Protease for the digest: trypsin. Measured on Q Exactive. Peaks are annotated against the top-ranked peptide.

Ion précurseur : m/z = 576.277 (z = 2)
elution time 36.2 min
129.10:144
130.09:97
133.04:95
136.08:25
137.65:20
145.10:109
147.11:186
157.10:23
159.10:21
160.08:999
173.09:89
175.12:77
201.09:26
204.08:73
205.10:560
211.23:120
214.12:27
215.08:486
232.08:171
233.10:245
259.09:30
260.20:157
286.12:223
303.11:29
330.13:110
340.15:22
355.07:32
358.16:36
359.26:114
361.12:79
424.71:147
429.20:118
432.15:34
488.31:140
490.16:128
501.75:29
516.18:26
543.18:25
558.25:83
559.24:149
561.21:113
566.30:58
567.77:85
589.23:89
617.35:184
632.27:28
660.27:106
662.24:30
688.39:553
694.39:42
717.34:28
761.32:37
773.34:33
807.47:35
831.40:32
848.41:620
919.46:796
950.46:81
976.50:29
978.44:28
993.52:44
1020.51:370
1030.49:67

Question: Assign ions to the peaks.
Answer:
147.11: y1
260.20: y2
359.26: y3
488.31: y4
617.35: y5
688.39: y6
848.41: y7
424.71: y7^2+
919.46: y8
1020.51: y9
233.10: b2
129.10: y1-18
130.09: y1-17
831.40: y7-17
501.75: y9-18^2+
286.12: b3-18
205.10: a2
567.77: parent-17^2+
145.10: int(TA-28)
173.09: int(TA)
201.09: int(AE)
204.08: int(AC(cam)-28)
232.08: int(AC(cam))
259.09: int(EE)
303.11: int(AC(cam)A)
330.13: int(AEE)
340.15: int(EEV-18)
358.16: int(EEV)
361.12: int(C(cam)AE)
429.20: int(AEEV)
490.16: int(C(cam)AEE)
133.04: imm. C(cam)

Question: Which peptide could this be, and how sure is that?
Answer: MTAC(cam)AEEVLK
Est. probability: 99%

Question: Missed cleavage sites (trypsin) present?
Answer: None were missed.